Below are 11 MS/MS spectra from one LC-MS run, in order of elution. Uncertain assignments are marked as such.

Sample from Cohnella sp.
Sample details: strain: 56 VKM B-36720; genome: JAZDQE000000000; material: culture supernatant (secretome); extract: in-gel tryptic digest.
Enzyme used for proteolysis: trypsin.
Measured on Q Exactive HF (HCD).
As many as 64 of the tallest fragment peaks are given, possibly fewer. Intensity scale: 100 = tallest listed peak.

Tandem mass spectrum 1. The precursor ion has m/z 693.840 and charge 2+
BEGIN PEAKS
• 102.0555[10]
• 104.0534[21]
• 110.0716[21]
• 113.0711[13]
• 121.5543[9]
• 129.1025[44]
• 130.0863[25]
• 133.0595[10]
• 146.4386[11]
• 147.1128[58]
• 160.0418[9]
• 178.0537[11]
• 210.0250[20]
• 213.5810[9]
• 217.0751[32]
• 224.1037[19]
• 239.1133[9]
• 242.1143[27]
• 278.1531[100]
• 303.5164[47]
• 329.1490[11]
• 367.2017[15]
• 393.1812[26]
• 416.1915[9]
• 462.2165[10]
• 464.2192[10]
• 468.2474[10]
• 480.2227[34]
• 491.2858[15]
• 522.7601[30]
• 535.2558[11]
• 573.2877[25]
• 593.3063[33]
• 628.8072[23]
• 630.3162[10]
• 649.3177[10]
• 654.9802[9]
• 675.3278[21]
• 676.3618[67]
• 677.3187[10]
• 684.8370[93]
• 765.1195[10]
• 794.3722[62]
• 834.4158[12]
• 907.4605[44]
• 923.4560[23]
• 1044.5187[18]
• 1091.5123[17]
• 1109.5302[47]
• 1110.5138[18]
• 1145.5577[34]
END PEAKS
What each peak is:
104.0534	immonium M
110.0716	immonium H
129.1025	y1-H2O
130.0863	y1-NH3
147.1128	y1
224.1037	b2-H2O
239.1133	internal TH
242.1143	b2
278.1531	y2
329.1490	internal AAAD
393.1812	y3
462.2165	b4-H2O
464.2192	y4
480.2227	b4
522.7601	y10++
535.2558	y5
573.2877	y11++
593.3063	b5
628.8072	y12-NH3++
677.3187	b6-NH3
684.8370	p-H2O++
794.3722	y8
834.4158	b8-H2O
907.4605	y9
923.4560	b9
1044.5187	y10
1091.5123	b11-H2O
1109.5302	b11
1145.5577	y11
Possible sequences:
#1 (+42.01)-AQTHLTSAAADMK (80%)
Measured neutral mass: 1385.665 Da

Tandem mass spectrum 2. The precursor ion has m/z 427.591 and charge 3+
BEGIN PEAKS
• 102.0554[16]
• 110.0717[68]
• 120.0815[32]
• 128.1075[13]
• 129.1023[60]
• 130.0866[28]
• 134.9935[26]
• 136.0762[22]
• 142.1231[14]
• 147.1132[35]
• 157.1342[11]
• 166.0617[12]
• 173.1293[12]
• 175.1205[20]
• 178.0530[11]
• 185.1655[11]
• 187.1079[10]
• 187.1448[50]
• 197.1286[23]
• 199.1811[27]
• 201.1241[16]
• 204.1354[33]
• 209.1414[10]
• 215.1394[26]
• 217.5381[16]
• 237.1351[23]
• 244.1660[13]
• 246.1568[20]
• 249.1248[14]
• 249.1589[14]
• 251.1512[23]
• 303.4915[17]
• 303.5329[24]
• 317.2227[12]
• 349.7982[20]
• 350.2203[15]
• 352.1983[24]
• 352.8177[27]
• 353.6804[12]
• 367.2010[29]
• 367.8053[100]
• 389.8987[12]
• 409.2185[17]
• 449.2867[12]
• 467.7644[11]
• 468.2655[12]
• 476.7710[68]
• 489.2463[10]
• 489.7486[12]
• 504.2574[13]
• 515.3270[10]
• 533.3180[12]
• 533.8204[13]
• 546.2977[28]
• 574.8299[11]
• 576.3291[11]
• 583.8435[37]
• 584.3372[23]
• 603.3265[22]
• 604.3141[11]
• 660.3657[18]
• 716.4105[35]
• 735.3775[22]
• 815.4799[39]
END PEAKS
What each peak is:
110.0717	immonium H
129.1023	y1-H2O
130.0866	y1-NH3
136.0762	immonium Y
147.1132	y1
187.1079	y2-NH3
187.1448	a2
197.1286	b2-H2O
204.1354	y2
215.1394	b2
350.2203	internal LHV
352.1983	internal TLH
367.2010	y3
449.2867	internal HVIV
476.7710	y8++
504.2574	y4
533.3180	y9++
533.8204	y9++ isotope
574.8299	y10-H2O++
583.8435	y10++
603.3265	y5
716.4105	y6
815.4799	y7
Possible sequences:
#1 ITLHVIVHYGK via the M+1 peak (99%)
Explained intensity: 47%
Measured neutral mass: 1279.751 Da (M+1 peak)

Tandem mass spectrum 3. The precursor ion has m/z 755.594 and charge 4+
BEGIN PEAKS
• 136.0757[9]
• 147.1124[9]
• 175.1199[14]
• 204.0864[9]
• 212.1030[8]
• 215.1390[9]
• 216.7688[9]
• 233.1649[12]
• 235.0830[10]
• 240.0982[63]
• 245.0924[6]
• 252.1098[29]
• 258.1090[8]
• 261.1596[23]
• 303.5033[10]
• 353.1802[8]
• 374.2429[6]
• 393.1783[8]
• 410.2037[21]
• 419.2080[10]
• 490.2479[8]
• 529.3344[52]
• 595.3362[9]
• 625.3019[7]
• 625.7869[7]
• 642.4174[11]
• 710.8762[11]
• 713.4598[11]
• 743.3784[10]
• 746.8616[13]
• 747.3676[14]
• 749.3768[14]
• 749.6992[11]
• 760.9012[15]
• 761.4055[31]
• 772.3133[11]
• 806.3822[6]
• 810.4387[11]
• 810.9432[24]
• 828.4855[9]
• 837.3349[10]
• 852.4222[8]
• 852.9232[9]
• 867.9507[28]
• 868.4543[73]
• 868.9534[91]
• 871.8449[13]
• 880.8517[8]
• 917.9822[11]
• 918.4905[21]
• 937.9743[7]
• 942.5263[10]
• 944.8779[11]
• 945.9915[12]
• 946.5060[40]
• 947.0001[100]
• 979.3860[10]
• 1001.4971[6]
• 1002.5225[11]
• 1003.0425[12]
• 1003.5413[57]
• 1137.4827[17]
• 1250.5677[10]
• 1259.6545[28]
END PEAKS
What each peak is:
136.0757	immonium Y
147.1124	y1
529.3344	y5
642.4174	y6
713.4598	y7
828.4855	y8
837.3349	b14++
871.8449	b15-H2O++
880.8517	b15++
942.5263	y9
944.8779	b16++
979.3860	b17-H2O++
Possible sequences:
#1 GDYFHC(+57.02)SPNNHVNMSQSTNDAIPTALK via the M+1 peak (90%)
Explained intensity: 14%
Measured neutral mass: 3018.347 Da (M+1 peak)

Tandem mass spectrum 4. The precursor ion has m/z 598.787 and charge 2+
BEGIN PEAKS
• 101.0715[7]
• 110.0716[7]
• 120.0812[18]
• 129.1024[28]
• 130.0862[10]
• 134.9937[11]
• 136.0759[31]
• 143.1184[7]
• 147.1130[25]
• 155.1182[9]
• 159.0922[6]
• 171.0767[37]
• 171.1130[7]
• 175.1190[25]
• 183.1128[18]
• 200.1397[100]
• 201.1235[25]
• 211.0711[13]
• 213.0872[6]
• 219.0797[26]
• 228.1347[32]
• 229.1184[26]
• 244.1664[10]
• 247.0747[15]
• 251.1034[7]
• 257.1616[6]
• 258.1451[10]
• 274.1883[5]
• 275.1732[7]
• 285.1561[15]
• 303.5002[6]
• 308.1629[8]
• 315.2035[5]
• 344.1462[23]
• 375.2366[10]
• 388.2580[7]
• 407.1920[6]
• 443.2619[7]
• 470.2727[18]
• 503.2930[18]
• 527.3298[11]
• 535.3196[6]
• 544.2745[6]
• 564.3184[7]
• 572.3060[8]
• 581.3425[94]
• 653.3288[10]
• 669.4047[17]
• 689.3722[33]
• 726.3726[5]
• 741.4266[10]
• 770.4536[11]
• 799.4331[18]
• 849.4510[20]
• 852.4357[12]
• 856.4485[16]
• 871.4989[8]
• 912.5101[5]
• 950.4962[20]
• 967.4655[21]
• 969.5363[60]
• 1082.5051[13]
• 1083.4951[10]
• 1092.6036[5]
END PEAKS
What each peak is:
129.1024	y1-H2O
130.0862	y1-NH3
147.1130	y1
201.1235	a2
229.1184	b2
344.1462	b3
852.4357	y7
967.4655	y8
1082.5051	y9
Possible sequences:
#1 LDDEMKAM(+15.99)VK via the M+1 peak (30%)
#2 LDDEM(+15.99)KAMVK via the M+1 peak (20%)
Measured neutral mass: 1195.559 Da (M+1 peak)

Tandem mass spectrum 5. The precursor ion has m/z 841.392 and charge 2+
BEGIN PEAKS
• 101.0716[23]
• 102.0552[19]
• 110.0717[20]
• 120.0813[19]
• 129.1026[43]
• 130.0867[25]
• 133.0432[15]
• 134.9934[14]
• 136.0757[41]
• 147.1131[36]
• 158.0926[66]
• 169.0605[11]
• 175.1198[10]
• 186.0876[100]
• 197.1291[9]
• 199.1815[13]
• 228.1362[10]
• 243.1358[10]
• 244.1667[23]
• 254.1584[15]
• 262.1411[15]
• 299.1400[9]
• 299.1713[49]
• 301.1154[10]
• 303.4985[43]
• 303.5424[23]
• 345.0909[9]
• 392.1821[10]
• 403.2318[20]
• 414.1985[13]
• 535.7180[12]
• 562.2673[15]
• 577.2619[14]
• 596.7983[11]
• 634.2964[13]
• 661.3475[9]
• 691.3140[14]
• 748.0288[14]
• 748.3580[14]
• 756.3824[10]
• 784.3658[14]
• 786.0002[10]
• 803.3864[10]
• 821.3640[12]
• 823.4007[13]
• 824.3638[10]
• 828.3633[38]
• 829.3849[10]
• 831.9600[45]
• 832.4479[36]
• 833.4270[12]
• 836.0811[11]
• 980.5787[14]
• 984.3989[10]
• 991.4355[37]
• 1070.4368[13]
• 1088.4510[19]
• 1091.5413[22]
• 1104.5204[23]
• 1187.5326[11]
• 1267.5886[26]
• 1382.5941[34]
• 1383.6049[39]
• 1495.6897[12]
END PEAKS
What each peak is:
102.0552	immonium E
110.0717	immonium H
129.1026	y1-H2O
130.0867	y1-NH3
136.0757	immonium Y
147.1131	y1
158.0926	a2
169.0605	b2-NH3
186.0876	b2
262.1411	y2
299.1713	b3
392.1821	internal IDY
414.1985	b4
562.2673	y4
577.2619	b5
634.2964	y9++
691.3140	y5
748.3580	y11++
828.3633	y6
991.4355	y7
1104.5204	y8
1267.5886	y9
1382.5941	y10
1383.6049	y10 isotope
1495.6897	y11
Possible sequences:
#1 NAIDYLYHEWNDK via the M+1 peak (99%)
Explained intensity: 55%
Measured neutral mass: 1680.769 Da (M+1 peak)

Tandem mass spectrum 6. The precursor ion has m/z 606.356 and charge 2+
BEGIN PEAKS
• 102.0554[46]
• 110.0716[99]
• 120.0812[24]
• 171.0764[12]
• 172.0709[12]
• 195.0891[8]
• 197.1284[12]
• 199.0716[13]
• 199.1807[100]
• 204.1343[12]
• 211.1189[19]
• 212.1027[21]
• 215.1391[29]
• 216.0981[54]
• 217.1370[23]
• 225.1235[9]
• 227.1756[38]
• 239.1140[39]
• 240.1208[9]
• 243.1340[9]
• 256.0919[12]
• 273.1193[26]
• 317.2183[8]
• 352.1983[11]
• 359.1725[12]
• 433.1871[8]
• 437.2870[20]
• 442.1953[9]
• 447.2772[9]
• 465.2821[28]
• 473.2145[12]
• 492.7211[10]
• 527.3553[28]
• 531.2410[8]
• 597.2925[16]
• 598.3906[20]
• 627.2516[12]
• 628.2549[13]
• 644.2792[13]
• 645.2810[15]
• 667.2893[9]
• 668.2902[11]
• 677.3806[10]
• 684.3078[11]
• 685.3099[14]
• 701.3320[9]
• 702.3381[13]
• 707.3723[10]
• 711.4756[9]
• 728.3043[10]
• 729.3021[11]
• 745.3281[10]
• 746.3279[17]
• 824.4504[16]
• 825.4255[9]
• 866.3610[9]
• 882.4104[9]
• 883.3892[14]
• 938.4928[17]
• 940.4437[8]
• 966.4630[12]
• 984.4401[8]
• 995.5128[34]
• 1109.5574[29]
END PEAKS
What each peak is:
102.0554	a1
204.1343	y2
215.1391	a2
225.1235	b2-H2O
243.1340	b2
317.2183	y3
527.3553	y5
598.3906	y6
711.4756	y7
Possible sequences:
#1 ELEQLAPLLGK via the M+1 peak (80%)
Measured neutral mass: 1210.697 Da (M+1 peak)

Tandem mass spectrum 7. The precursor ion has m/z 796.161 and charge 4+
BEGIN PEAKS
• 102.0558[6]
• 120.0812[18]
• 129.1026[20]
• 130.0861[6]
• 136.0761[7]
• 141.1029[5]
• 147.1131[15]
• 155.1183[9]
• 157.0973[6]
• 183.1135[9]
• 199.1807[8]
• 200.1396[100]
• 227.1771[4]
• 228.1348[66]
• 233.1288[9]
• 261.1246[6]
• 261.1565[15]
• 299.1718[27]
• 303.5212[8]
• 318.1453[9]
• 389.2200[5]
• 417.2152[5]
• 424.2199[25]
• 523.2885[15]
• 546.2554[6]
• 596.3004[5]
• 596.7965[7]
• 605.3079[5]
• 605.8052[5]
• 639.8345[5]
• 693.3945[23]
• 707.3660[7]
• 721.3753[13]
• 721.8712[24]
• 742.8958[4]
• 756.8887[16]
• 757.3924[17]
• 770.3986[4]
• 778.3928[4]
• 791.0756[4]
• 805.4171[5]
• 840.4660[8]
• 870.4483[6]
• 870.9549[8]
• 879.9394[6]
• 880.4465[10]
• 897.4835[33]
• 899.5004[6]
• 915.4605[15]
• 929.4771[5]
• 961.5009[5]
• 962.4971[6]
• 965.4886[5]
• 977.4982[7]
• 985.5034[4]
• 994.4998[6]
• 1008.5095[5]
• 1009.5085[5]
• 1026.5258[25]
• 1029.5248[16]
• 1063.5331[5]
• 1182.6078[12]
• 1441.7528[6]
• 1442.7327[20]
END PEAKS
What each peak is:
102.0558	immonium E
120.0812	immonium F
129.1026	y1-H2O
130.0861	y1-NH3
136.0761	immonium Y
147.1131	y1
157.0973	internal VG
200.1396	a2
228.1348	b2
233.1288	internal PY-CO
261.1246	internal PY
261.1565	y2
299.1718	b3
318.1453	internal PYG
417.2152	internal GVPY
424.2199	y3
523.2885	y4
546.2554	internal PYGVE
693.3945	y6
721.8712	y13++
840.4660	y7
897.4835	y8
1008.5095	y9-H2O
1009.5085	y9-NH3
1026.5258	y9
1182.6078	y11
1442.7327	y13
Possible sequences:
#1 NIAPDMALKDGDKIVGVPYGVEGFGLVYNK via the M+2 peak (90%)
Explained intensity: 66%
Measured neutral mass: 3180.615 Da (M+2 peak)

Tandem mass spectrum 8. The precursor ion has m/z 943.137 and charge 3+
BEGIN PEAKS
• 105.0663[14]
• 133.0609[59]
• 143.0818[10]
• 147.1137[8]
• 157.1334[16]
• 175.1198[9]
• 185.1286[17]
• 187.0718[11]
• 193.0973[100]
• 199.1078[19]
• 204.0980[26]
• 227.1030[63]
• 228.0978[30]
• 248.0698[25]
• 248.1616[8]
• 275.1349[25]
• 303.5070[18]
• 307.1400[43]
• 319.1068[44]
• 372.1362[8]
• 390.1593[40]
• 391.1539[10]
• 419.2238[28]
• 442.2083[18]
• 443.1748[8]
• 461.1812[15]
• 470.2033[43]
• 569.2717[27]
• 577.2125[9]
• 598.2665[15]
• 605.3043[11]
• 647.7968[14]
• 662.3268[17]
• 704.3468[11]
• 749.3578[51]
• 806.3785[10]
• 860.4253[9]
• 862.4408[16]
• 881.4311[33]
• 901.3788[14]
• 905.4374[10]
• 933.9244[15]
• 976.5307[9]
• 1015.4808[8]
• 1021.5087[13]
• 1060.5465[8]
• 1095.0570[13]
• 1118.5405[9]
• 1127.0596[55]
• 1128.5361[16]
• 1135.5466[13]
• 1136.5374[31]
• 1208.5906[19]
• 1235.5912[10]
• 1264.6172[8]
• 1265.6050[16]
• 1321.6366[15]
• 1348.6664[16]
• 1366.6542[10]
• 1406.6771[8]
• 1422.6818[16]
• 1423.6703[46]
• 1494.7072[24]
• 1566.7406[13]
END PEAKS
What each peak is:
157.1334	a2
175.1198	y1
185.1286	b2
881.4311	y22+++
1095.0570	y19-CH4SO++
1118.5405	y19-NH3++
1127.0596	y19++
1208.5906	y20++
1235.5912	y10
1321.6366	y22++
1348.6664	y11
Possible sequences:
#1 IAPEYPDVEVEHVLVDNC(+57.02)AM(+15.99)QLLR via the M+1 peak (90%)
Explained intensity: 16%
Measured neutral mass: 2826.389 Da (M+1 peak)

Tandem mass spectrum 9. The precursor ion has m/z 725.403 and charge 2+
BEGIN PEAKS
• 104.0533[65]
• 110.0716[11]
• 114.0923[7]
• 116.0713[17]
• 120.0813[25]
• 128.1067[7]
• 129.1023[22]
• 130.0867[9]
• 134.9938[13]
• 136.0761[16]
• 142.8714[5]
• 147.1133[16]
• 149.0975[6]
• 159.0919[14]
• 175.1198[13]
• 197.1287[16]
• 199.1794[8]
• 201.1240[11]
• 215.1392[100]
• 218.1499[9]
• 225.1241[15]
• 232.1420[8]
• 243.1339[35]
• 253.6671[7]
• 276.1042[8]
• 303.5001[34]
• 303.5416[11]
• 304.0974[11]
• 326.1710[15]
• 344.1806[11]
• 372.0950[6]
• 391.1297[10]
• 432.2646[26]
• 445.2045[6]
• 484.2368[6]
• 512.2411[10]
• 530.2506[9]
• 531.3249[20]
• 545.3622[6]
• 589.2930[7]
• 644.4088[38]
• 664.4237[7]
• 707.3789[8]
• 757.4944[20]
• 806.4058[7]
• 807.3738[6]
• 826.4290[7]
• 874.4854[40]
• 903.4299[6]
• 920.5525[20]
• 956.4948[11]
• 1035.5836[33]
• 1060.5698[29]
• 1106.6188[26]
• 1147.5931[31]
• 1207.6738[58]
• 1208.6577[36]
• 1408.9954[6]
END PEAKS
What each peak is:
116.0713	a1
136.0761	immonium Y
175.1198	y1
201.1240	internal VT
215.1392	a2
225.1241	b2-H2O
232.1420	y2
243.1339	b2
326.1710	b3-H2O
344.1806	b3
432.2646	y4
512.2411	b5-H2O
530.2506	b5
531.3249	y5
644.4088	y6
757.4944	y7
806.4058	b7
920.5525	y8
1035.5836	y9
1106.6188	y10
1207.6738	y11
Possible sequences:
#1 (+42.01)-TVTADYLLVTVGR (75%)
Measured neutral mass: 1448.791 Da

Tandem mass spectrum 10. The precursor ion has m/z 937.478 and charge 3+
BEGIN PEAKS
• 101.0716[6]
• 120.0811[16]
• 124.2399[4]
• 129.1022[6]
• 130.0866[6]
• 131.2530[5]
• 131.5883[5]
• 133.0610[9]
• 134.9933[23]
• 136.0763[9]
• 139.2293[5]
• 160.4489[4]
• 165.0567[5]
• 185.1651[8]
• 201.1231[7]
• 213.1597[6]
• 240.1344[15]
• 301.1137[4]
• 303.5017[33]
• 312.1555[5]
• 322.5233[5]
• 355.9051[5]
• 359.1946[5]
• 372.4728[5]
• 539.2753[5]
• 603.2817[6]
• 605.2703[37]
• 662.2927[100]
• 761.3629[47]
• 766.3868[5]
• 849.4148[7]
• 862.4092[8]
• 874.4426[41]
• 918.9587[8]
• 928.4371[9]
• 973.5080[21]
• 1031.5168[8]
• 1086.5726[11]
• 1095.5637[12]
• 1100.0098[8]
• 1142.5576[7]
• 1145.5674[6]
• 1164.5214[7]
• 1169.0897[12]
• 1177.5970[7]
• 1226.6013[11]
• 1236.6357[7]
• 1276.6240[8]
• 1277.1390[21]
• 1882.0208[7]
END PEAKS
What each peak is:
101.0716	immonium Q
120.0811	immonium F
129.1022	y1-H2O
130.0866	y1-NH3
185.1651	internal LV-CO
201.1231	internal VT
213.1597	internal LV
240.1344	b3-H2O
359.1946	b4
603.2817	b6-H2O
605.2703	y6
662.2927	y7
761.3629	y8
862.4092	b15++
874.4426	y9
918.9587	b16++
973.5080	y10
1086.5726	y20-NH3++
1276.6240	y23++
Possible sequences:
#1 ASVTDFNLDIQDKEFLVLVGPSGC(+57.02)GK via the M+1 peak (50%)
#2 ASVTDFN(+0.98)LDIQDKEFLVLVGPSGC(+57.02)GK (35%)
#3 ASVTDFNLDIQ(+0.98)DKEFLVLVGPSGC(+57.02)GK (5%)
Measured neutral mass: 2809.412 Da (M+1 peak)

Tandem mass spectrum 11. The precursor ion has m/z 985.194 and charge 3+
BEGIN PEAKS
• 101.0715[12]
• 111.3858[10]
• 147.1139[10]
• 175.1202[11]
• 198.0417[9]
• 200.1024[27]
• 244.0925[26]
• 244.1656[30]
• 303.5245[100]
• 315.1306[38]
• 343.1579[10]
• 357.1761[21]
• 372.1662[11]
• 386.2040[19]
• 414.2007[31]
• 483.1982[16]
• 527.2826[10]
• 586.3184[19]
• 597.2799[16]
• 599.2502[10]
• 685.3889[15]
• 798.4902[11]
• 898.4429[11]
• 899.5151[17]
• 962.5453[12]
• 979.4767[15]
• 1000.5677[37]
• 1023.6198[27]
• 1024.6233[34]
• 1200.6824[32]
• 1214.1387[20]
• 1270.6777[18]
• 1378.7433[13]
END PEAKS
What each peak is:
101.0715	immonium Q
147.1139	y1
200.1024	b2
244.0925	internal QD
244.1656	y2
315.1306	b3
357.1761	internal LDQ
386.2040	a4
414.2007	b4
527.2826	b5
586.3184	y5
685.3889	y6
899.5151	y8
962.5453	y17++
1000.5677	y9
1200.6824	y11
1214.1387	y21++
1270.6777	y22++
Possible sequences:
#1 AQDVLDQLM(+15.99)KPE(+14.02)VQQSLTTLVDNLPK (20%)
#2 AQDVLDQLM(+15.99)K(+14.02)PEVQQSLTTLVDNLPK (10%)
#3 AQDVLD(+14.02)QLM(+15.99)KPEVQQSLTTLVDNLPK (5%)
Measured neutral mass: 2952.560 Da